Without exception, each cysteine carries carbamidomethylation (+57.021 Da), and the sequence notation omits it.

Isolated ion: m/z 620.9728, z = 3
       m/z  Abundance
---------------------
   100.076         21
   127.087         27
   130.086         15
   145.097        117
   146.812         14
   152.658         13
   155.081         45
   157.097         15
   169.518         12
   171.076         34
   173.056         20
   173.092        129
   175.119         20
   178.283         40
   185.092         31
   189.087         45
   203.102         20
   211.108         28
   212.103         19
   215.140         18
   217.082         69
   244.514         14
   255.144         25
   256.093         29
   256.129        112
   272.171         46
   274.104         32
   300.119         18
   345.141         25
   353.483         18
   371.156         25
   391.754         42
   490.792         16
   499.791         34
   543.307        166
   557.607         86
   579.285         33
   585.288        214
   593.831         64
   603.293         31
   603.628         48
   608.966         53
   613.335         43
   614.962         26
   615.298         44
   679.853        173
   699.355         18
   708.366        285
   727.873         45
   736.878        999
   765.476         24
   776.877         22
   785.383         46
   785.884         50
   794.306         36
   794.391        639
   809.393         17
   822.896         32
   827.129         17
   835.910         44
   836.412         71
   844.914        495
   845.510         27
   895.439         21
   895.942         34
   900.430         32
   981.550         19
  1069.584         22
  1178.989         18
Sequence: ATTDGGDGTSSEQIRIPR (firm, 99%)
Mods: none; Elemental formula: C74H125N25O31; Calculated monoisotopic mass: 1859.8973 Da; Mass error: -0.4 ppm; Intensity explained: 81%; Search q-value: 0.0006; Protein: Contactin-3 (CNTN3, Q9P232); Protein positions: 976-993; Taxon: Homo sapiens; Neutral mass: 1859.897 Da
Fragment matches:
  145.10 a2
  155.08 b2-H2O
  171.08 int(TS-H2O)
  173.06 int(DG)
  173.09 b2
  175.12 y1
  185.09 int(TT-H2O)
  189.09 int(TS)
  203.10 int(TT)
  217.08 int(TD)
  255.14 y2-NH3
  256.09 int(TDG-H2O)
  256.13 b3-H2O
  272.17 y2
  274.10 int(TDG)
  345.14 int(SEQ)
  371.16 b4-H2O
  391.75 y6 2+
  499.79 y8 2+
  543.31 y9 2+
  593.83 y10 2+
  613.34 y11-H2O 2+
  615.30 prec-NH3 3+
  679.85 y12 2+
  699.36 y13-H2O 2+
  708.37 y13 2+
  727.87 y14-H2O 2+
  736.88 y14 2+
  765.48 y6-NH3
  785.38 y15-H2O 2+
  785.88 y15-NH3 2+
  794.39 y15 2+
  835.91 y16-H2O 2+
  836.41 y16-H2O 2+ M+1
  844.91 y16 2+
  895.44 y17 2+
  895.94 y17 2+ M+1
  981.55 y8-NH3

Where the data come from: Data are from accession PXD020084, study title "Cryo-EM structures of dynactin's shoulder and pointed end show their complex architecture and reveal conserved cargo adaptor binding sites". The sample was sourced from Homo sapiens. The digesting enzyme was trypsin. The mass spectrometer used for acquisition was Orbitrap Fusion Lumos.